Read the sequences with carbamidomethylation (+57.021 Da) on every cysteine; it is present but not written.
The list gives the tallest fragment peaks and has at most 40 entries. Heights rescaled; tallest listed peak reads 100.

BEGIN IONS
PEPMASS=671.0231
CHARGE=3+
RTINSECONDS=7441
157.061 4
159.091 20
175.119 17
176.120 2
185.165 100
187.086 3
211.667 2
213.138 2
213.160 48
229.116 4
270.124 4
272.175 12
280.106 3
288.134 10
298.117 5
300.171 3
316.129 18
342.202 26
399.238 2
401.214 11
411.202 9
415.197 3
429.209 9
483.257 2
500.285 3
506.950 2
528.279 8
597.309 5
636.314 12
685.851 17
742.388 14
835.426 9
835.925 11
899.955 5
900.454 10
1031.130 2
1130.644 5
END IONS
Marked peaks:
159.091	imm W
175.119	y1
185.165	a2
213.160	b2
229.116	int VE
272.175	int WI-CO
288.134	int EW-CO
298.117	int EW-H2O
300.171	int WI
316.129	int EW
342.202	b3
399.238	int WIV
401.214	y3
415.197	int VEW
500.285	a4
528.279	b4
597.309	y5-NH3
636.314	y12++
685.851	y13++
742.388	y14++
835.426	y15++
835.925	y15++ M+1
899.955	y16++
900.454	y16++ M+1
Top hit: LVEWIVAQCGAAVGRPER
Est. probability: 90%
Formula: C88H143N27O25S
Theoretical neutral mass: 2010.0469 Da
Precursor mass error: +0.3 ppm
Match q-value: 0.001
Protein: Transgelin (TAGLN, B5FXC3)
Position in protein: 30-47
Neutral mass: 2010.047 Da
Order taken from the database: L1-V2, A7-R15, P16-E17

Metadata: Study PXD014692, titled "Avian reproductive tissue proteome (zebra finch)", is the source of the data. Organism of origin: Taeniopygia guttata. The sample: run type: fraction series; extract: RIPA buffer protein extract, SDS-PAGE in-gel tryptic digest. Digestion of the proteins employed trypsin. The spectra come from Q Exactive, and fragmentation was by HCD.